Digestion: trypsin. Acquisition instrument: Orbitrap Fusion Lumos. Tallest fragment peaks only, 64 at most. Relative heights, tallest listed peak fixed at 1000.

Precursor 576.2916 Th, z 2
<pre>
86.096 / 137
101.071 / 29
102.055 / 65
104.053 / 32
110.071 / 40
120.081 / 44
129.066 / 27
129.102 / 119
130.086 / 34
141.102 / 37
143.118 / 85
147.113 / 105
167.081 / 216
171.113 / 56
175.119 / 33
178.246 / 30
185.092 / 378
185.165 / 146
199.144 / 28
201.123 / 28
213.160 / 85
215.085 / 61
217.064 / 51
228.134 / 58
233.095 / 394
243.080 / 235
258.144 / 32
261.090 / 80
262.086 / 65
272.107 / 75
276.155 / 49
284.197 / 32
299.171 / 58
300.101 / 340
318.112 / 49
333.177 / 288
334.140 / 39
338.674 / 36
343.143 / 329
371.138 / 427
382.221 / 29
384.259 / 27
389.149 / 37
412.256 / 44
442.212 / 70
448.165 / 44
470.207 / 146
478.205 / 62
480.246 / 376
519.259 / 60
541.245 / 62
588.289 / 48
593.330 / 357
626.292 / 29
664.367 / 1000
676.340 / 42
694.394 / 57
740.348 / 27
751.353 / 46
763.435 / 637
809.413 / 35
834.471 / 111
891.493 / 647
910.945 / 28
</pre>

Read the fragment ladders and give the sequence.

With a charge of 2+, the precursor at m/z 576.2916 amounts to 1150.569 Da as a neutral molecule.

Starting from water plus a proton (19.018), the y series reads from the C-terminus:
y1 147.113: +128.095 = K
y2 276.155: +129.042 = E
y3 333.177: +57.022 = G
y4 480.246: +147.069 = F
y5 593.330: +113.084 = L/I
y6 664.367: +71.037 = A
y7 763.435: +99.068 = V
y8 834.471: +71.036 = A
y9 891.493: +57.022 = G
Remaining mass between the last y ion and MH+: 260.08 = a mass that would fit E + M

The b ions, taken from the N-terminus, build up from a proton (1.007):
b2 261.090: +260.083 = a mass that would fit E + M
b3 318.112: +57.022 = G
b4 389.149: +71.037 = A

These singly charged ions give only part of the sequence: [gap 260.083]GAVALFGEK. Any L could be I.

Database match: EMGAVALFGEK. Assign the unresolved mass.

EM weighs 260.083, for the gap of 260.083.
The peptide's calculated mass is 1150.569 Da.

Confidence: confident
Explained peaks: y1 = 147.113, y2 = 276.155, y3 = 333.177, y4 = 480.246, y5 = 593.330, y6 = 664.367, y7 = 763.435, y7²⁺ = 382.221, y8 = 834.471, y9 = 891.493, b2 = 261.090, b3 = 318.112, b4 = 389.149, y1-H2O = 129.102, y1-NH3 = 130.086, y2-H2O = 258.144, b2-H2O = 243.080, b3-H2O = 300.101, b4-H2O = 371.138, b5-H2O = 470.207, b6-H2O = 541.245, a1 = 102.055, a2 = 233.095, internal GA-CO = 101.071, internal GA = 129.066, internal AV-CO = 143.118, internal AV = 171.113, internal GAV = 228.134, internal VAL = 284.197, internal GAVA = 299.171, internal FGE = 334.140, immonium L/I = 86.096, immonium M = 104.053, immonium F = 120.081